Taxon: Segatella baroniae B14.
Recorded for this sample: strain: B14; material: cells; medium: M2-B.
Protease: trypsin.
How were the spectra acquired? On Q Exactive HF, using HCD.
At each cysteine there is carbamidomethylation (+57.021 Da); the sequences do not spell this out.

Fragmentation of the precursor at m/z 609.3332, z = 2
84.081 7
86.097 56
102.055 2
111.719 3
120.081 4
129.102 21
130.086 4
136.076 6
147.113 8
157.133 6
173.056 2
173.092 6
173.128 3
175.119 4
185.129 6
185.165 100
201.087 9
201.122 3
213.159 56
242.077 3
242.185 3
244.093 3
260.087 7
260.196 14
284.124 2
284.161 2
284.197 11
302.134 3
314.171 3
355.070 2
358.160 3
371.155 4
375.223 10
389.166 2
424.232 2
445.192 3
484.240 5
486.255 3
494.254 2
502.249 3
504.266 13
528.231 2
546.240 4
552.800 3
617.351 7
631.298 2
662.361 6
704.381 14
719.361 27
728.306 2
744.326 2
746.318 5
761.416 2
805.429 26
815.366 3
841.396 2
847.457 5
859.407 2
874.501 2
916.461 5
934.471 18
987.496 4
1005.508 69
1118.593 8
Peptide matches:
1. VLAETSIEDLK, probability 99%
Modified residues: none
Calculated mass: 1216.6551 Da
Mass error: -2.7 ppm
Intensity explained: 81%
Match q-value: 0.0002
Protein match: Endopeptidase PepO (pepO, D8DUH8)
Location: 289-299
Protein's organism: Segatella baroniae
Precursor neutral mass: 1216.652 Da
Order not fixed by the main ion series: none
What each peak is: 147.113 is y1 | 260.196 is y2 | 375.223 is y3 | 504.266 is y4 | 617.351 is y5 | 704.381 is y6 | 805.429 is y7 | 934.471 is y8 | 1005.508 is y9 | 1118.593 is y10 | 213.159 is b2 | 284.197 is b3 | 129.102 is y1-H2O | 130.086 is y1-NH3 | 242.185 is y2-H2O | 486.255 is y4-H2O | 916.461 is y8-H2O | 987.496 is y9-H2O | 494.254 is y9-H2O^2 | 185.165 is a2 | 157.133 is internal LA-CO | 173.092 is internal AE-CO | 173.128 is internal SI-CO | 185.129 is internal LA | 201.087 is internal AE | 201.122 is internal SI | 284.124 is internal AET-H2O | 302.134 is internal AET | 314.171 is internal LAE | 358.160 is internal IED | 389.166 is internal AETS | 445.192 is internal SIED | 84.081 is K-NH3 immonium | 86.097 is L/I immonium | 102.055 is E immonium